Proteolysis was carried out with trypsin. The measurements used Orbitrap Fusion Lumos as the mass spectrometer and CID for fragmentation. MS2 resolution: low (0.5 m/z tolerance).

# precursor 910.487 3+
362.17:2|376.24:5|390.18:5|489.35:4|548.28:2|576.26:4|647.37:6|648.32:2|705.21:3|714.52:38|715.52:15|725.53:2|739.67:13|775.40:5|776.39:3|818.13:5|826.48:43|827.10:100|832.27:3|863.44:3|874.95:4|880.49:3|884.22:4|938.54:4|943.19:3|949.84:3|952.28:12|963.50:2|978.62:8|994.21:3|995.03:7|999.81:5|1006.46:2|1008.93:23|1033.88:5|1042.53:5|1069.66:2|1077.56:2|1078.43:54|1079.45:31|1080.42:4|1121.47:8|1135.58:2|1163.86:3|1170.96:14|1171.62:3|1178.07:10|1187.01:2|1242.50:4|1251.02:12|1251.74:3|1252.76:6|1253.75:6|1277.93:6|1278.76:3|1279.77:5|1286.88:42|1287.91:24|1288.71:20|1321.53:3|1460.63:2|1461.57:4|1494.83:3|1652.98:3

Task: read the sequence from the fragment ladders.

From precursor m/z 910.487 and charge 3+, the neutral mass comes to 2728.439 Da.

Stepping through the y ions from the C-terminus, beginning from water plus a proton (19.018):
y1 376.24: +357.22 = K(+229.16)
y2 489.35: +113.11 = L/I
y4 714.52: +225.17 = possibly P + Q
y? 1042.53: +328.01 = an unread stretch
y? 1252.76: +210.23 = possibly L/I + P
Mass difference, last y ion to MH+: 1476.69 = an unread stretch

The b ions, taken from the N-terminus, build up from a proton (1.007):
b1 390.18: +389.17 = C(+57.02) with the terminal +229.16
b2 576.26: +186.08 = W
b3 647.37: +71.11 = A
b4 775.40: +128.03 = Q
b5 832.27: +56.87 = G
b6 963.50: +131.23 = M
b7 1078.43: +114.93 = D
b8 1135.58: +57.15 = G
b9 1321.53: +185.95 = W

From b 1321.53, y 1252.76 and the neutral mass: 156.16 = R

Result: [TMT6plex]-C[Carbamidomethyl]WAQGMDGWR[210.23][328.01][225.17]LK[TMT6plex], incomplete where a mass is shown. I and L are not distinguished.

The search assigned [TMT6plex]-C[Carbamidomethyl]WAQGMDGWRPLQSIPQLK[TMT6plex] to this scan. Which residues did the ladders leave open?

Gap 210.23 -> PL (210.137)
Gap 328.01 -> QSI (328.175)
Gap 225.17 -> PQ (225.111)
The whole peptide comes to 2728.435 Da, against 2728.439 measured.

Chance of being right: 0.99
Marked peaks: a1 at 362.17, y1 at 376.24, b1 at 390.18, y2 at 489.35, a2 at 548.28, b2 at 576.26, b3 at 647.37, b3 isotope at 648.32, y10++ at 705.21, y4 at 714.52, y4 isotope at 715.52, b10++ at 739.67, b4 at 775.40, b4 isotope at 776.39, y12++ at 826.48, b5 at 832.27, y13++ at 884.22, y14++ at 949.84, b14++ at 952.28, b6 at 963.50, b15++ at 1008.93, y7 at 1042.53, y17++ at 1077.56, b7 at 1078.43, b7 isotope at 1079.45, b8 at 1135.58, y18++ at 1170.96, b18++ at 1178.07, y9 at 1252.76, b9 at 1321.53, b10-NH3 at 1460.63